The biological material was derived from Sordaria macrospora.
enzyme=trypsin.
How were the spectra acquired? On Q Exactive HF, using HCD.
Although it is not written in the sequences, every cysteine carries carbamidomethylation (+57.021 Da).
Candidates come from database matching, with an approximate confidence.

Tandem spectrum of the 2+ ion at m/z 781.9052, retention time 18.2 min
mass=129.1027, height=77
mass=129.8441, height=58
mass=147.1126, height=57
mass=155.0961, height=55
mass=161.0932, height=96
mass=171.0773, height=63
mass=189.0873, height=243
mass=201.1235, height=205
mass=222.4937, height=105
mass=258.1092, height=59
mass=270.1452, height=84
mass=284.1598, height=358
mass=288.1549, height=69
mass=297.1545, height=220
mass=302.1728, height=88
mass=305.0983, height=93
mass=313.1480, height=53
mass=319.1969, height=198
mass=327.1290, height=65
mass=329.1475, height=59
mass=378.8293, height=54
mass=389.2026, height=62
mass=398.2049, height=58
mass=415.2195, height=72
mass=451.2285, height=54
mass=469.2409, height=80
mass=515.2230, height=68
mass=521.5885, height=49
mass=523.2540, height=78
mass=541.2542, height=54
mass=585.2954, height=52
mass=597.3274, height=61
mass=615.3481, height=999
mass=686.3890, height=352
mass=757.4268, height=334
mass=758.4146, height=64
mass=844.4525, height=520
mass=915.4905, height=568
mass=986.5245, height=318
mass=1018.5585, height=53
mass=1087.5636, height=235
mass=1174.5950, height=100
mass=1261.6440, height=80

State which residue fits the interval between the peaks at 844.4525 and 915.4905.
The gap amounts to 71.0380; the matching residue is alanine (A) at residue mass 71.0371.

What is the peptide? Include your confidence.
#1 TSLSSTAASAAPAQTAK, very high, 99%

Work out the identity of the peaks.
147.11 = y1 +K; 319.20 = y3 +TA; 615.35 = y6 +PAQ; 686.39 = y7 +A; 757.43 = y8 +A; 844.45 = y9 +S; 915.49 = y10 +A; 986.52 = y11 +A; 1087.56 = y12 +T; 1174.60 = y13 +S; 1261.64 = y14 +S; 189.09 = b2 +TS; 302.17 = b3 +L; 389.20 = b4 +S; 129.10 = y1-H2O; 201.12 = y2-NH3; 597.33 = y6-H2O; 171.08 = b2-H2O; 284.16 = b3-H2O; 161.09 = a2; 270.15 = int SLS-H2O; 288.15 = int SLS; 297.15 = int PAQ; 398.20 = int PAQT; 469.24 = int PAQTA

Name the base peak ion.
At m/z 615.3481 the ion is y6, which denotes the last 6 residues (PAQTAK), charge 1+.

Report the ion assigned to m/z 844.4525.
Peak m/z 844.4525 -> y9: the last 9 residues (SAAPAQTAK), charge 1+.

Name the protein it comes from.
CN hydrolase domain-containing protein (SMACR_04139, A0A8S8ZP07), residues 379 to 395.

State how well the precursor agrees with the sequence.
Calculated m/z 781.9047 implies an error of +0.7 ppm.